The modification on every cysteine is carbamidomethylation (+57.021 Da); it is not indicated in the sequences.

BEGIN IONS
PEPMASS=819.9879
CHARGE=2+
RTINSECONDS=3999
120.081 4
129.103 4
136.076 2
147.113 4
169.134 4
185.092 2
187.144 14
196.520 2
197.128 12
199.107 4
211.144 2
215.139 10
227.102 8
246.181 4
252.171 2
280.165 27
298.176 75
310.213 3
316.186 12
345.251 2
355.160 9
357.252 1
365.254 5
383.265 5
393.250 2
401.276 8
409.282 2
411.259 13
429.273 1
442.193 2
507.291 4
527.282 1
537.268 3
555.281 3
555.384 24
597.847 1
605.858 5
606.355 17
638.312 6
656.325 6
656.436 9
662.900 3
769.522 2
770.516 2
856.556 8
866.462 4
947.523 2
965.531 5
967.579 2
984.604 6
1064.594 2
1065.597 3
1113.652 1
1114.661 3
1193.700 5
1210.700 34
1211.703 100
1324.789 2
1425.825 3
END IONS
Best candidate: ITTIPEQSLTPLVVK [99%]
PTMs: none
Share of listed intensity explained: 58%
Bonds covered: 12 of 14
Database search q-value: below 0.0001
Observed mass: 1637.961 Da
Residues whose order the peaks leave open: I1-T2, P11-L12
Annotated peaks: 129.103 y1-H2O; 147.113 y1; 187.144 a2; 197.128 b2-H2O; 199.107 int(TP); 211.144 int(IP); 215.139 b2; 227.102 int(PE); 246.181 y2; 298.176 b3-H2O; 310.213 int(PLV); 316.186 b3; 345.251 y3; 355.160 int(PEQ); 401.276 a4; 409.282 int(PLVV); 411.259 b4-H2O; 429.273 b4; 442.193 int(PEQS); 555.281 int(PEQSL); 555.384 y5; 605.858 y11²⁺; 656.325 int(PEQSLT); 656.436 y6; 769.522 y7; 856.556 y8; 965.531 b9-H2O; 967.579 y9-NH3; 984.604 y9; 1113.652 y10; 1193.700 y11-NH3; 1210.700 y11

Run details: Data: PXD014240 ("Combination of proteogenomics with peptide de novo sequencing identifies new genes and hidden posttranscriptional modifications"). Sample source (organism): Sordaria macrospora. The sample: strain: R19027 (wild type); genotype: wild type; genome: PRJNA391581; material: mycelium; time: 7 days; medium: BMM liquid medium; method: trypsin digestion, pH 8. The peptides come from proteins digested with trypsin.